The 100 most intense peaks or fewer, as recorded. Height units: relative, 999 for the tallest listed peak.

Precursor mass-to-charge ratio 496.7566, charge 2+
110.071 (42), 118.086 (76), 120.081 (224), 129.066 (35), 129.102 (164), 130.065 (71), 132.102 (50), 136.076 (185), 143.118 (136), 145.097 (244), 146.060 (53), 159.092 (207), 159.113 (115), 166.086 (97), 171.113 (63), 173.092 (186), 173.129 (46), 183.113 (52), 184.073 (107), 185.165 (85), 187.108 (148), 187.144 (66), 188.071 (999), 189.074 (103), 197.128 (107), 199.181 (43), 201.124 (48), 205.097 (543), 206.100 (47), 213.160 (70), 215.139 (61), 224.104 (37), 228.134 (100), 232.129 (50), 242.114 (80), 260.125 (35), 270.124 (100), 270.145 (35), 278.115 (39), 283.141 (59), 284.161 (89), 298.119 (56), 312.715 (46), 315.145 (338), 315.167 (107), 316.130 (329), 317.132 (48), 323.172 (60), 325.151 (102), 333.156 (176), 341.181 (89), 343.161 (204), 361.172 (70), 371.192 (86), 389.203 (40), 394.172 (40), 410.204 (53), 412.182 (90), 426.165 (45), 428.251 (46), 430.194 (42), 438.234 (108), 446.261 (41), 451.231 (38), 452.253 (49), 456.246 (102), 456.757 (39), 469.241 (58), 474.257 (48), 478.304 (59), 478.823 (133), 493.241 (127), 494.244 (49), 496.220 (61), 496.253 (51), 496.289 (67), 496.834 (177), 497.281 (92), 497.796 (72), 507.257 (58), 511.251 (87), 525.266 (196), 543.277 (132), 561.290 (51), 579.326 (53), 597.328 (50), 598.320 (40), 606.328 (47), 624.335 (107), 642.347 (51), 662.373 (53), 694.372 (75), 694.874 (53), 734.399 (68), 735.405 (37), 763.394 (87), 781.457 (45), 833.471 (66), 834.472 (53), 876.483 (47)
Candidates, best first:
* TASTISVQW, near certain, 99%
Chemical formula: C44H69N11O15
Calculated mass: 991.4975 Da
Bonds covered: 7 of 8
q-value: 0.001
Species: Homo sapiens
Neutral mass: 991.499 Da
Order not fixed by the main ion series: T1-A2
Marked peaks:
205.097 → y_1
333.156 → y_2
173.092 → b_2
260.125 → b_3
361.172 → b_4
474.257 → b_5
561.290 → b_6
315.145 → y_2-H2O
316.130 → y_2-NH3
242.114 → b_3-H2O
343.161 → b_4-H2O
456.246 → b_5-H2O
543.277 → b_6-H2O
642.347 → b_7-H2O
145.097 → a_2
232.129 → a_3
446.261 → a_5
315.167 → SVQ internal
389.203 → STIS internal
428.251 → ISVQ internal
159.092 → W immonium
206.100 → y_1 13C
317.132 → y_2-NH3 13C

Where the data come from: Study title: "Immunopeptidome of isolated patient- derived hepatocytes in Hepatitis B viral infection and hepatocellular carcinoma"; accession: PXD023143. The sample was taken from Homo sapiens. Experimental condition: extract: HLA-I bound peptides (immunoprecipitation). No enzymatic digestion preceded the measurement of these peptides. Note that the data were acquired on Orbitrap Fusion Lumos with HCD fragmentation.